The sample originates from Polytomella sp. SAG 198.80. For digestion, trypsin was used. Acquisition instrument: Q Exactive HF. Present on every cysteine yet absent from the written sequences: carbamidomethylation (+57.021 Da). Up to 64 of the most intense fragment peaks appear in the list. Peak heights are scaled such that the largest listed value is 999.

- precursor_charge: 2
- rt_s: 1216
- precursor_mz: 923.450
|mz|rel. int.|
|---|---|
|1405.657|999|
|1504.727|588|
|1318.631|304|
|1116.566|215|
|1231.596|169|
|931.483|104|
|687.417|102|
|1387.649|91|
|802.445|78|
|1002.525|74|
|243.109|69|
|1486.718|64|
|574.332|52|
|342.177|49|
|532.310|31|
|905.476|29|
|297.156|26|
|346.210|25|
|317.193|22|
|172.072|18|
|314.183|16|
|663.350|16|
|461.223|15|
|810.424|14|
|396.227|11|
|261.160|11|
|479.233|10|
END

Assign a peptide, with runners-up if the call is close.
GNAVVSSDNAEDISAVAAR - 99%

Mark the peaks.
1405.66 [y_14+] | 1504.73 [y_15+] | 1318.63 [y_13+] | 1116.57 [y_11+] | 1231.60 [y_12+] | 931.48 [y_9+] | 687.42 [y_7+] | 1387.65 [y_14-H2O+] | 802.45 [y_8+] | 1002.53 [y_10+] | 243.11 [b_3+] | 1486.72 [y_15-H2O+] | 574.33 [y_6+] | 342.18 [b_4+] | 317.19 [y_3+] | 172.07 [b_2+] | 314.18 [a_4+]

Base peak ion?
That peak, m/z 1405.657, is y_14+: the last 14 residues (SSDNAEDISAVAAR), charge 1+.